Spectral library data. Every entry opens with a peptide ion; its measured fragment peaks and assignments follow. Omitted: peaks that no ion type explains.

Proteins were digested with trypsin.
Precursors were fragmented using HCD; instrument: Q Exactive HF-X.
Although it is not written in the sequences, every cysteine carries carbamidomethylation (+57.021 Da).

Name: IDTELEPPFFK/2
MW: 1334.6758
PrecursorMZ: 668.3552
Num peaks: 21
120.0827 16 Imm-F
129.1042 9 y1-18
147.1149 12 y1
201.1262 14 a2
203.1057 10 int TE-28
229.1214 30 b2
231.1007 17 int TE
243.1373 7 int EL
294.1860 6 y2
312.1600 6 b3-18
330.1713 8 b3
441.2008 8 b4-18
459.2152 10 b4
538.3087 10 y4
635.3640 100 y5
746.3981 11 y6-18
764.4075 15 y6
877.4923 21 y7
1006.5441 8 y8
1107.5892 12 y9
1222.6160 9 y10
Confidence: 99%